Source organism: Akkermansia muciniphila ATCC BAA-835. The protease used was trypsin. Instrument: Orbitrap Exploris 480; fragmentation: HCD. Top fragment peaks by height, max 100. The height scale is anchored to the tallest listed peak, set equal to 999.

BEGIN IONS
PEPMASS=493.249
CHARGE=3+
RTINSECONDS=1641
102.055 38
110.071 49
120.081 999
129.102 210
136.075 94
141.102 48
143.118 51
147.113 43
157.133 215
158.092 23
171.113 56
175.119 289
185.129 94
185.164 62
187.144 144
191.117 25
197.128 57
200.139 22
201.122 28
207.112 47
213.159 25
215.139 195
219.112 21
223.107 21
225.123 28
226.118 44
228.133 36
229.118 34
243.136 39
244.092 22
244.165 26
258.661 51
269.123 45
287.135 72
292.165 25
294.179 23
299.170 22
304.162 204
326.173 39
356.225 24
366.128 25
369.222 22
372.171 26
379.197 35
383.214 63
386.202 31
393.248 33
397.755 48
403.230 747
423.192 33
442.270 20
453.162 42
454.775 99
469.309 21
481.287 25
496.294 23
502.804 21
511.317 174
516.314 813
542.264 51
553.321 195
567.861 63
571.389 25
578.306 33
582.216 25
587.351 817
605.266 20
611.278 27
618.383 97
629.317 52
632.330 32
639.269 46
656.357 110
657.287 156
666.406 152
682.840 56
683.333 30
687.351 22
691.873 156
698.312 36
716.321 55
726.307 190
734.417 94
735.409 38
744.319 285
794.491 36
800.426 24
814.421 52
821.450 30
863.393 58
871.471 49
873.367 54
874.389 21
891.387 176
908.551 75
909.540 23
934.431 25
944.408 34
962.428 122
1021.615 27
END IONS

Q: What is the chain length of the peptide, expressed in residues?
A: Its length is 12 residues.

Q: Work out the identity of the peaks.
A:
imm E 102.06
imm F 120.08
imm Y 136.08
int. AL-CO 157.13
y1-NH3+ 158.09
y1+ 175.12
int. AL 185.13
int. LV-CO 185.16
int. FA-CO 191.12
int. VE-CO 201.12
int. LV 213.16
int. FA 219.11
int. VE 229.12
y4++ 258.66
y2-NH3+ 287.14
b2+ 292.17
y5++ 294.18
y2+ 304.16
int. SYD 366.13
b3+ 379.20
y3-NH3+ 386.20
y3+ 403.23
int. SYDS 453.16
y4+ 516.31
b4+ 542.26
y5+ 587.35
b5+ 657.29
a6+ 716.32
b6-H2O+ 726.31
y6+ 734.42
b6+ 744.32
y7+ 821.45
a7+ 863.39
b7+ 891.39
a8+ 934.43
b8-H2O+ 944.41
b8+ 962.43

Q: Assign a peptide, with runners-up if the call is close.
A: KYSYDSFALVER
Est. probability: 99%
Alternatives: none

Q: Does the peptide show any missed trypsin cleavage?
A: 1 in total, after K1.

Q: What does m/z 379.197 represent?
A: What appears at m/z 379.197 is b3+, namely the first 3 residues (KYS), charge 1+.

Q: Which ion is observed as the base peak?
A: What appears at m/z 120.081 is imm F, namely the immonium ion of phenylalanine.